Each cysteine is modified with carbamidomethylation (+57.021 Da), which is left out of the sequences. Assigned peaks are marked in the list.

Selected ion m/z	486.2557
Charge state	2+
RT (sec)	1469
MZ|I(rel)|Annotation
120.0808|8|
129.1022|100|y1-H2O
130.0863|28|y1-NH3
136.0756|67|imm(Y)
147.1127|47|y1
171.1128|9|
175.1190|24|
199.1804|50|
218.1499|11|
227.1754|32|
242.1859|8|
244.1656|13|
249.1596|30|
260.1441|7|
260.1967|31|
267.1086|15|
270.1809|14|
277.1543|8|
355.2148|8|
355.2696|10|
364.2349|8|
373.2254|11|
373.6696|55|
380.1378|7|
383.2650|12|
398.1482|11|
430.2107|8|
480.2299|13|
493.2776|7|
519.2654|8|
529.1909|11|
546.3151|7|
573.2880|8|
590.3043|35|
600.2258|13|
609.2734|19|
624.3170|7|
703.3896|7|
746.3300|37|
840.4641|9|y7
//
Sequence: MSAMYLKK (0.85) or MSAMYKLK (0.05)
Two adjacent residues could be the other way round.
Molecular formula: C43H74N10O11S2
Monoisotopic mass: 970.4980 Da
Error: -1.2 ppm
Matched intensity: 31%
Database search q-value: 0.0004
Measured neutral mass: 970.497 Da
Order not fixed by the main ion series: S2-K7

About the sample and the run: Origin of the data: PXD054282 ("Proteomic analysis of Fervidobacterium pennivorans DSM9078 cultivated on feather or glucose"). Species of origin: Fervidobacterium pennivorans DSM 9078. Conditions of this sample: strain: DSM 9078; genome: CP003260. The digestion used trypsin. Run on Orbitrap Exploris 480.